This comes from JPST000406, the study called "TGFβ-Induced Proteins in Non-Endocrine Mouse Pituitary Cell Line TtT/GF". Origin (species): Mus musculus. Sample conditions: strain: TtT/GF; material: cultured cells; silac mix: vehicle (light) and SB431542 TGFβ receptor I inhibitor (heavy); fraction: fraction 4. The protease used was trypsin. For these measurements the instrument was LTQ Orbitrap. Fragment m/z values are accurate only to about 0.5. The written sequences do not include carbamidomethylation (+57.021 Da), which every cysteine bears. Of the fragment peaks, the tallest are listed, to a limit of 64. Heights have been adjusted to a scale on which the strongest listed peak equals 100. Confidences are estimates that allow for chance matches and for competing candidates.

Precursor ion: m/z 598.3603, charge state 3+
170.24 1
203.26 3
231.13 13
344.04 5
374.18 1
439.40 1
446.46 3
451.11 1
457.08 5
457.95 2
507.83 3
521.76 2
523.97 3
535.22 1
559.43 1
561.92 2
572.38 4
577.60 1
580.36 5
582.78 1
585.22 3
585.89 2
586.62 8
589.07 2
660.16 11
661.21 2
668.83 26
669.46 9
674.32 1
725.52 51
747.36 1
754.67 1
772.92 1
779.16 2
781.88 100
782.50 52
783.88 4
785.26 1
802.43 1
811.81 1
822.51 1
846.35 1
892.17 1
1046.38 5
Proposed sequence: TELLQR[Label:13C(6)]PGIEDVAVLK[Label:13C(6)]
Certainty: 99%
Competing matches: nothing close
PTMs: a heavy SILAC label on R6 and a heavy SILAC label on K16
Monoisotopic mass: 1792.0497 Da
Error: +5.2 ppm
Share of listed intensity explained: 67%
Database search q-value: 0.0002
From protein: Early endosome antigen 1 (Eea1, Q8BL66)
Residues whose order the peaks leave open: T1-E2, P7-I9, D11-K16
Assigned peaks: b2 231.13, b3 344.04, b4 457.08, b4 M+1 457.95, b9^2+ 507.83, y10^2+ 523.97, b10^2+ 572.38, b5 585.22, y12-18^2+ or y12-17^2+ 660.16, y12^2+ 668.83, y13^2+ 725.52, y7 779.16, y14^2+ 781.88, y10 1046.38